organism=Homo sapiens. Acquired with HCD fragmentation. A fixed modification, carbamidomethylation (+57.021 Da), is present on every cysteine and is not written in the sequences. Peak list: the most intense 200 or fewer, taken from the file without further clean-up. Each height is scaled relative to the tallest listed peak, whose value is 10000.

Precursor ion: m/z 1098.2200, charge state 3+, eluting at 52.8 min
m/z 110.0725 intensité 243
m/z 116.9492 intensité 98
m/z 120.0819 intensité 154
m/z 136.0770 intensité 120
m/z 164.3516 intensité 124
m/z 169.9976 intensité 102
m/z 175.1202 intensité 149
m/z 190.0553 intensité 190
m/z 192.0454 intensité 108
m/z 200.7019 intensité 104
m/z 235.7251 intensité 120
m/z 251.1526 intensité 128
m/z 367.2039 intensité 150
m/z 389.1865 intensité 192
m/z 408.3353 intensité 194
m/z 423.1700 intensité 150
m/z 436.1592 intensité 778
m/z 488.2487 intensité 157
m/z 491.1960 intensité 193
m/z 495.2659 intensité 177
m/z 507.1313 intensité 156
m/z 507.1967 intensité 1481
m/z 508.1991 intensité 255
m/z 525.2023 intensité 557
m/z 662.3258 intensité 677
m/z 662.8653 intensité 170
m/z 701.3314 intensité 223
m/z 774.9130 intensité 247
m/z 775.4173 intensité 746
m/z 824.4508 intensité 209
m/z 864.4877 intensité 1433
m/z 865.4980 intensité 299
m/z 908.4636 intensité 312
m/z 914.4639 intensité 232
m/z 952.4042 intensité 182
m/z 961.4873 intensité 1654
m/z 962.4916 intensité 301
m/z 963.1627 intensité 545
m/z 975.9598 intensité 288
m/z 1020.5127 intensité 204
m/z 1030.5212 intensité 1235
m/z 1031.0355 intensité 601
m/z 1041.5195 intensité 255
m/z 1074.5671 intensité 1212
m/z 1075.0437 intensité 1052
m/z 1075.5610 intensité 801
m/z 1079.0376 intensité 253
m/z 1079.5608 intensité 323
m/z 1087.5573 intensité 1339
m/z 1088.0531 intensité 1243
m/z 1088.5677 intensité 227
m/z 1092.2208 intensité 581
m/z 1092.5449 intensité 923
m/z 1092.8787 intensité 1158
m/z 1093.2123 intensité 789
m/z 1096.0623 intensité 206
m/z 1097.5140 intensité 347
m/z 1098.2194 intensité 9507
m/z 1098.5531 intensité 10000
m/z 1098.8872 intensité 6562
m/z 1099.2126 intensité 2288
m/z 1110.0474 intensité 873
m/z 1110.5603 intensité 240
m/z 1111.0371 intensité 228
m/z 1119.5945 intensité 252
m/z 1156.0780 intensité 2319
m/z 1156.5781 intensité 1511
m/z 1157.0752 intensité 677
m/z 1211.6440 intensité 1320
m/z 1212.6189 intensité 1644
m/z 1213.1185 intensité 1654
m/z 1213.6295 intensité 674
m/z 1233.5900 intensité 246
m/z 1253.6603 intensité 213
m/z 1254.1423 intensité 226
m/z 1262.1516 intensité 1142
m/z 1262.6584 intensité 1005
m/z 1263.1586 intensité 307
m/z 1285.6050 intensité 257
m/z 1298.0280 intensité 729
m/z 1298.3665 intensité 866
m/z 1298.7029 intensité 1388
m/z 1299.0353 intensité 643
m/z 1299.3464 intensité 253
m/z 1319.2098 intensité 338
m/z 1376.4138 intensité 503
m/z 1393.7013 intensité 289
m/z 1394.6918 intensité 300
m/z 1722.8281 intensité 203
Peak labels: 175.12 y1, 662.33 y6, 775.42 y7, 961.49 y8, 1074.57 y9, 1211.64 y10, 662.87 y11²⁺, 774.91 y13²⁺, 824.45 y14²⁺, 1030.52 y18²⁺, 1087.56 y19²⁺, 1156.08 y20²⁺, 1212.62 y21²⁺, 1262.15 y22²⁺, 1233.59 b11, 1041.52 b19²⁺, 1110.05 b20²⁺, 1079.04 y19-NH3²⁺, 1253.66 y22-NH3²⁺, 975.96 b18-H2O²⁺, 1092.22 p-H2O³⁺, 1098.22 p³⁺, 251.15 int(LH), 110.07 imm H, 120.08 imm F, 136.08 imm Y, 962.49 y8 M+1, 1075.56 y9 M+1, 1088.05 y19²⁺ M+1, 1098.55 p³⁺ M+1, 1098.89 p³⁺ M+2, 1099.21 p³⁺ M+3, 1156.58 y20²⁺ M+1, 1157.08 y20²⁺ M+2, 1213.12 y21²⁺ M+1, 1213.63 y21²⁺ M+2, 1262.66 y22²⁺ M+1, 1263.16 y22²⁺ M+2
ID: FSGDSYLVLHNGPEEVSHLHLWIGQQSSR (high)
PTMs: none | Formula: C147H218N42O45 | Mass error: +9.7 ppm | Explained intensity: 72% | Bond coverage: 14 of 28 | Protein match: Macrophage-capping protein (CAPG, P40121) | Location: 43-71 | Species: Homo sapiens